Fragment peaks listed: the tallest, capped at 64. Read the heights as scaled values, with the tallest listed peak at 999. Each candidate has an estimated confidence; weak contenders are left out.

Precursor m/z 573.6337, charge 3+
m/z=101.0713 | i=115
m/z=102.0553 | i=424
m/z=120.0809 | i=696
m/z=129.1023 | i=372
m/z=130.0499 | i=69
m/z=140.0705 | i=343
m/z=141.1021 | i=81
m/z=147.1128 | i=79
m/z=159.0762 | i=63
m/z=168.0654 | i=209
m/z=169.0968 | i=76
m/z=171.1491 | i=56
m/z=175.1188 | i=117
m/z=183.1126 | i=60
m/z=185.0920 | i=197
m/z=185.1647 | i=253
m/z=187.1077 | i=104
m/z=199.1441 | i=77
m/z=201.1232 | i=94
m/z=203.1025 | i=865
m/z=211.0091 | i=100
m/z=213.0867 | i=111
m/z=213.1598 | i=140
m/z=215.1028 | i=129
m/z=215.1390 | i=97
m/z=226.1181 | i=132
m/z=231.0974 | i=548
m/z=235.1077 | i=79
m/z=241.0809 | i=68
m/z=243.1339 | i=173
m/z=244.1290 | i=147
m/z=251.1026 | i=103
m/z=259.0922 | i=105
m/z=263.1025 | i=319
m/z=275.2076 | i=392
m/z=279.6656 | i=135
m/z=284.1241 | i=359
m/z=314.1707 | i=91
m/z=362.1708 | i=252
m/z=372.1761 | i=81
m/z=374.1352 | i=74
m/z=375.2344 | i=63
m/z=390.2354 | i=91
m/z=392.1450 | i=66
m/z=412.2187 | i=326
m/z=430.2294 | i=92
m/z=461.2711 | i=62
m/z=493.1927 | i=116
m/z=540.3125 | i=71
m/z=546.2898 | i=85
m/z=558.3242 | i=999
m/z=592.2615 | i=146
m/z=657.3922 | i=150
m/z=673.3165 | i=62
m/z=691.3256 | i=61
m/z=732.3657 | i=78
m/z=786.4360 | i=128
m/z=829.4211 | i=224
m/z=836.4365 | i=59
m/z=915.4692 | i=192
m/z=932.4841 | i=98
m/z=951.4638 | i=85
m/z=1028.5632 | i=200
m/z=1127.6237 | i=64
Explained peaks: {"y1": 147.1128, "y2": 275.2076, "y3": 390.2354, "y4": 461.2711, "y5": 558.3242, "y5++": 279.6656, "y6": 657.3922, "y7": 786.4360, "y8": 915.4692, "y9": 1028.5632, "y10": 1127.6237, "b2": 231.0974, "b4": 493.1927, "b5": 592.2615, "b6": 691.3256, "y1-H2O": 129.1023, "y3-NH3++": 187.1077, "y5-H2O": 540.3125, "b2-H2O": 213.0867, "b6-H2O": 673.3165, "a2": 203.1025, "int. PA-CO": 141.1021, "int. PA": 169.0968, "int. VV-CO": 171.1491, "int. VL-CO": 185.1647, "int. VV": 199.1441, "int. VL": 213.1598, "int. DV": 215.1028, "int. LE-CO": 215.1390, "int. FD-CO": 235.1077, "int. EE-H2O": 241.0809, "int. LE": 243.1339, "int. DK": 244.1290, "int. EE": 259.0922, "int. FD": 263.1025, "int. PAD": 284.1241, "int. DVV": 314.1707, "int. FDV": 362.1708, "int. LEE": 372.1761, "int. EFD-H2O": 374.1352, "int. EFD": 392.1450, "int. PADK": 412.2187, "immonium E": 102.0553, "immonium F": 120.0809}
Proposed peptide: TEFDVVLEEVPADKK
How sure: 99%
Modified residues: none; Molecular formula: C77H123N17O27; Monoisotopic mass: 1717.8774 Da; Error: +1.1 ppm; Share of listed intensity explained: 79%; Bonds covered: 12 of 14; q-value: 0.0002; Residues whose order the peaks leave open: T1-E2, F3-D4

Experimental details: Species sampled: Synechococcus elongatus PCC 7942 = FACHB-805. The sample: strain: PCC 7942; material: isolated thylakoid membranes; genotype: wild type; medium: BG11; treatment: growth light (40 µmol photons m-2 s-1); time: 14 days. Peptides were produced with trypsin as the protease. Tandem mass spectra were obtained on Q Exactive.